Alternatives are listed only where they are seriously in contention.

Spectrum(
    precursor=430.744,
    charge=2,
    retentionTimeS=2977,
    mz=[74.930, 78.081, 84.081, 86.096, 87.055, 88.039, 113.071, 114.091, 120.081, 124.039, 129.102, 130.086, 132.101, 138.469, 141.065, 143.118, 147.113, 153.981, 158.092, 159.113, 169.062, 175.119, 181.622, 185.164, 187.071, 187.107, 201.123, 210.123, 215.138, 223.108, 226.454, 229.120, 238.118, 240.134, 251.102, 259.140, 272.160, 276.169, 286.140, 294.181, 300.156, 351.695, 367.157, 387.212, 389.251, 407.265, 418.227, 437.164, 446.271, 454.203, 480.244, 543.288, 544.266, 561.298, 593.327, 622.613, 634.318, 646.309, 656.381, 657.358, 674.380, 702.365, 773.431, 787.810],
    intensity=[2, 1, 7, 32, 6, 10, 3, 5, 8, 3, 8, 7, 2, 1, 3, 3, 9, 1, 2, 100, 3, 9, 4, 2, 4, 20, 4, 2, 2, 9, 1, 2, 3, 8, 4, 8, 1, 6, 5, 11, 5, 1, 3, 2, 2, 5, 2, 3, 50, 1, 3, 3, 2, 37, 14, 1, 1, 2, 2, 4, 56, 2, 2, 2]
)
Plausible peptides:
* SVLDGITR - 99%
Modifications: none
Elemental formula: C36H65N11O13
Calculated monoisotopic mass: 859.4763 Da
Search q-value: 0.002
Peptide ends: one end was not made by the enzyme
Assignments: a_2 159.113, y_6 674.380, y_4 446.271, y_5 561.298, immonium L/I 86.096, b_2 187.107, immonium D 88.039, y_1 175.119, y_2-NH3 259.140, y_2 276.169, LDG internal 286.140, LD-CO internal 201.123, y_6-NH3 657.358, y_5-H2O 543.288, LD internal 229.120, y_1-NH3 158.092, IT internal 215.138, y_3 389.251, GIT internal 272.160

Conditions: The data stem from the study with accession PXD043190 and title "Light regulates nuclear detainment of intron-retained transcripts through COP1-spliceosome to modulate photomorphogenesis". The biological material was derived from Arabidopsis thaliana. Recorded for this sample: genotype: DCS2 overexpression (YFP tag); treatment: immunoprecipitation bait DCS2 (YFP tag). The digesting enzyme was trypsin. Acquisition: HCD on Orbitrap Fusion.